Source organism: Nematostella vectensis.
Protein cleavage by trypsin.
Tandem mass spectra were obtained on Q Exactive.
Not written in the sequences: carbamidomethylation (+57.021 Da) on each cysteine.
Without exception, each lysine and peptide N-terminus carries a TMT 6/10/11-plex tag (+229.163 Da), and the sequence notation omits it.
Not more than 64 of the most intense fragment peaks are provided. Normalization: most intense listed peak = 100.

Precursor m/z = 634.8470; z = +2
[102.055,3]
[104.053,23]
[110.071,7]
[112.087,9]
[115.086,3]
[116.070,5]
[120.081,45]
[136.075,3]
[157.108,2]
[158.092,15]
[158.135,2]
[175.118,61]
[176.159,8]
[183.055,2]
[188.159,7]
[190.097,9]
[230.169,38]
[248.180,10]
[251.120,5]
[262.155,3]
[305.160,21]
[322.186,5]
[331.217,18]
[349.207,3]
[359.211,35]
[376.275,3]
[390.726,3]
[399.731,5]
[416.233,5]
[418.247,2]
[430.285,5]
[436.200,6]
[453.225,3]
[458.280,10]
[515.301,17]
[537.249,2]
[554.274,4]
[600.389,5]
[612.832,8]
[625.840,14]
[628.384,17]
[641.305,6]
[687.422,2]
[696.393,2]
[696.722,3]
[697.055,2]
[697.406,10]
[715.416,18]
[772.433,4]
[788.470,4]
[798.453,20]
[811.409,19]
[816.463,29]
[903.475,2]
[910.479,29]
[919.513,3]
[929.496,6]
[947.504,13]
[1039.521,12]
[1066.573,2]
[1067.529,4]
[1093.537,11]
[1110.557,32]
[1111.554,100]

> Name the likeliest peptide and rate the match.
EVGLSTMFR
Assignment confidence: 99%

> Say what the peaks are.
102.06: imm E
104.05: imm M
112.09: imm R-17
120.08: imm F
157.11: y1-18
158.09: y1-17
175.12: y1
230.17: intact tag
305.16: y2-17
322.19: y2
331.22: a1
359.21: b1
430.29: a2
436.20: y3-17
453.23: y3
458.28: b2
515.30: b3
537.25: y4-17
554.27: y4
600.39: a4
625.84: precursor-18(2+)
628.38: b4
641.31: y5
687.42: a5
697.41: b5-18
715.42: b5
788.47: a6
798.45: b6-18
811.41: y7
816.46: b6
910.48: y8
919.51: a7
929.50: b7-18
947.50: b7

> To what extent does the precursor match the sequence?
Taking 634.8472 as the calculated m/z, the error equals -0.2 ppm.

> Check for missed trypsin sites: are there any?
No missed sites.

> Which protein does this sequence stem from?
FAD-binding PCMH-type domain-containing protein (NEMVEDRAFT_v1g192610, A7SR70), residues 1184 to 1192.

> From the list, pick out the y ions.
y1, y2, y3, y4, y5, y7 and y8.